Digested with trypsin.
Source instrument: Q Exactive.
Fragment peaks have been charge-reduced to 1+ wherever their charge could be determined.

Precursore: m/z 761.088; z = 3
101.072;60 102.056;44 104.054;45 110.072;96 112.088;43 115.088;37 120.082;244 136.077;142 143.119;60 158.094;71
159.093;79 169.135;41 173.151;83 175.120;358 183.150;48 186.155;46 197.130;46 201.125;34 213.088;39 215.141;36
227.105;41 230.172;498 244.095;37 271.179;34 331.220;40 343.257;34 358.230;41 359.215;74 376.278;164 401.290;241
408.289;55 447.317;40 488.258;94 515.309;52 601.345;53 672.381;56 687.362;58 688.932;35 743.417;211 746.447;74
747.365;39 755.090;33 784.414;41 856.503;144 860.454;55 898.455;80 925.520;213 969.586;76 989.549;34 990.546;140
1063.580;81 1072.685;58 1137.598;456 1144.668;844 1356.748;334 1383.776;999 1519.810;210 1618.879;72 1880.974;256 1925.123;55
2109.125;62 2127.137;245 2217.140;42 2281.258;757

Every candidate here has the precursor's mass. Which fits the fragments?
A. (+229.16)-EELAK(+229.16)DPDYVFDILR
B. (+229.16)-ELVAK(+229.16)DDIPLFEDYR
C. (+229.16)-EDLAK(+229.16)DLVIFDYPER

A
Tally of matched b and y ions: 13 for A, 3 for B and 3 for C.

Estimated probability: 0.99
Fragment ions: {"1144.668": "b(6)", "2281.258": "prec", "230.172": "cleaved tag", "1137.598": "y(9)", "175.120": "y(1)", "1356.748": "b(8)", "1880.974": "b(12)", "120.082": "immonium F", "401.290": "y(3)", "925.520": "y(7)", "1519.810": "b(9)", "136.077": "immonium Y", "488.258": "b(2)", "359.215": "b(1)", "1618.879": "b(10)", "158.094": "y(1)-NH3", "672.381": "b(4)", "601.345": "b(3)", "102.056": "immonium E", "112.088": "immonium R-NH3", "331.220": "a(1)", "213.088": "int DP", "271.179": "y(2)-NH3", "755.090": "prec-H2O+++"}